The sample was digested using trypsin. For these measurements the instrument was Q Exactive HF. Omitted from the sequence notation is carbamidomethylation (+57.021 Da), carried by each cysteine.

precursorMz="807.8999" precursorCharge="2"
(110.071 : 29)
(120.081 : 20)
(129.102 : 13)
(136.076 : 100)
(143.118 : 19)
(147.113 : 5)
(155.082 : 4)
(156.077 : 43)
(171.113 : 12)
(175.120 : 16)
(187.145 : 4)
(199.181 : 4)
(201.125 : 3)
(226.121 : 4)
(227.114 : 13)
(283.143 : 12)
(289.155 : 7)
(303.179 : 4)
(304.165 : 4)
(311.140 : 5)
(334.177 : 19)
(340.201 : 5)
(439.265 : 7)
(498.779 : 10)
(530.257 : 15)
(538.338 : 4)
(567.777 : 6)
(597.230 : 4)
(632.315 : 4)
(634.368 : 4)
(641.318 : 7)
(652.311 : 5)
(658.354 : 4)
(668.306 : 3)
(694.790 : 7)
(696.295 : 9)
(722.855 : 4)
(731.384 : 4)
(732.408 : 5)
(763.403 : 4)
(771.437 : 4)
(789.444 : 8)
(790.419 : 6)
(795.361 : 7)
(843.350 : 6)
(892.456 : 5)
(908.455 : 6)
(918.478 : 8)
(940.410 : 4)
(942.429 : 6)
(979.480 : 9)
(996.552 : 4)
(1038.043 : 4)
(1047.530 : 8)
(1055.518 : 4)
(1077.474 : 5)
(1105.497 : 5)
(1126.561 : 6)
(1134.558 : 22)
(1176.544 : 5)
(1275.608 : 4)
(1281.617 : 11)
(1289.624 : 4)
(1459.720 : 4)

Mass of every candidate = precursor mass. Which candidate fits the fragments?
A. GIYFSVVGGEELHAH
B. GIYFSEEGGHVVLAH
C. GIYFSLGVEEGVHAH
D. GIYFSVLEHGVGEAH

Which one? B, GIYFSEEGGHVVLAH. Count of matched b and y ions: 11 for A, 21 for B, 11 for C and 11 for D.

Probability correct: 99%
Labelled peaks:
  156.077 y1
  227.114 y2
  340.201 y3
  439.265 y4
  538.338 y5
  732.408 y7
  789.444 y8
  918.478 y9
  1047.530 y10
  1134.558 y11
  567.777 y11++
  1281.617 y12
  641.318 y12++
  722.855 y13++
  171.113 b2
  334.177 b3
  940.410 b9
  1077.474 b10
  1176.544 b11
  1275.608 b12
  1459.720 b14
  632.315 y12-H2O++
  143.118 a2
  283.143 internal YF-CO
  311.140 internal YF
  110.071 H immonium
  120.081 F immonium
  136.076 Y immonium